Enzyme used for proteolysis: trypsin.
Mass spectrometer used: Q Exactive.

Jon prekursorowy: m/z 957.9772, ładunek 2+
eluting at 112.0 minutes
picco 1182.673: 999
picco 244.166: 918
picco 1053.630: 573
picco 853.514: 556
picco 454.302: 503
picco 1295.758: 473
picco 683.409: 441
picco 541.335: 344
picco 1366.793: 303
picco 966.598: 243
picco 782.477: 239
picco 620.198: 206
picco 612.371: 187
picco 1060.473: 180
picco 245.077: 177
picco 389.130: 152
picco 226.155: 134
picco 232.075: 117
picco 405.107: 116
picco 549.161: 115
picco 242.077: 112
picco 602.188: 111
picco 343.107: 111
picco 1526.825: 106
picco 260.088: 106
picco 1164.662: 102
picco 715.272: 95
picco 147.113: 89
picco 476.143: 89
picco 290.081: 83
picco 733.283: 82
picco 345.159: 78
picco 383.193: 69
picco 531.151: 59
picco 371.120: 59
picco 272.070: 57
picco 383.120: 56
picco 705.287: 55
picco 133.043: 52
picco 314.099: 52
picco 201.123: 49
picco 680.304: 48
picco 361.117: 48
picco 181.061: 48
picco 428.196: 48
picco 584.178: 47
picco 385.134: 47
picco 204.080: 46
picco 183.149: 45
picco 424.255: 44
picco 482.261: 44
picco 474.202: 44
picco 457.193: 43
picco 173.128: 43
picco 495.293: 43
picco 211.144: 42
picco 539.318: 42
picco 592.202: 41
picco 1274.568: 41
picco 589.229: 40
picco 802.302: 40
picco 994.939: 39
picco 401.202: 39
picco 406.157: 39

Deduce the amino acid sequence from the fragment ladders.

With m/z 957.9772 and charge 2+, the precursor has a neutral mass of 1913.940 Da.

y-ion ladder, read starting at the C-terminus, from H2O plus a proton (19.018):
y1 147.113: +128.095 = K
y2 244.166: +97.053 = P
y4 454.302: +210.136 = maybe L/I + P; order not shown
y5 541.335: +87.033 = S
y6 612.371: +71.036 = A
y7 683.409: +71.038 = A
y8 782.477: +99.068 = V
y9 853.514: +71.037 = A
y10 966.598: +113.084 = L/I
y11 1053.630: +87.032 = S
y12 1182.673: +129.043 = E
y13 1295.758: +113.085 = L/I
y14 1366.793: +71.035 = A
y15 1526.825: +160.032 = C(+57.02)
The last y ion falls 388.12 short of MH+, which corresponds to residues left unassigned

From a start of one proton (1.007), the b ions read from the N-terminal end:
b 260.088: +259.081 = maybe C(+57.02) + V, or M + Q; order not shown
b 389.130: +129.042 = E
b 549.161: +160.031 = C(+57.02)
b 620.198: +71.037 = A
b 733.283: +113.085 = L/I

Together the steps give [gap 259.081]EC(cam)ALESLAVAAS[gap 210.136]PK, with each open stretch written as its mass. Any L could be I.

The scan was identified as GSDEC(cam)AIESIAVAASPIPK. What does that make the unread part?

- GSD: calculated 259.080, observed 259.081
- PI: calculated 210.137, observed 210.136
Total: 1913.940 Da calculated, 1913.940 Da from the precursor.

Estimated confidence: 0.99
Ion assignments: [(133.04, "imm C(cam)"), (147.11, "y1"), (173.13, "int. SI-CO"), (183.15, "int. PI-CO"), (201.12, "int. SI"), (204.08, "int. C(cam)A-CO"), (211.14, "int. PI"), (226.16, "y2-H2O"), (232.08, "int. C(cam)A"), (242.08, "b3-H2O"), (244.17, "y2"), (245.08, "int. DE"), (260.09, "b3"), (272.07, "int. EC(cam)-H2O"), (290.08, "int. EC(cam)"), (343.11, "int. EC(cam)A-H2O"), (345.16, "int. C(cam)AI"), (361.12, "int. EC(cam)A"), (371.12, "b4-H2O"), (389.13, "b4"), (401.20, "int. AIES"), (405.11, "int. DEC(cam)"), (454.30, "y4"), (474.20, "int. EC(cam)AI"), (476.14, "int. DEC(cam)A"), (531.15, "b5-H2O"), (541.34, "y5"), (549.16, "b5"), (592.20, "a6"), (602.19, "b6-H2O"), (612.37, "y6"), (620.20, "b6"), (683.41, "y7"), (705.29, "a7"), (715.27, "b7-H2O"), (733.28, "b7"), (782.48, "y8"), (853.51, "y9"), (966.60, "y10"), (1053.63, "y11"), (1164.66, "y12-H2O"), (1182.67, "y12"), (1295.76, "y13"), (1366.79, "y14"), (1526.83, "y15")]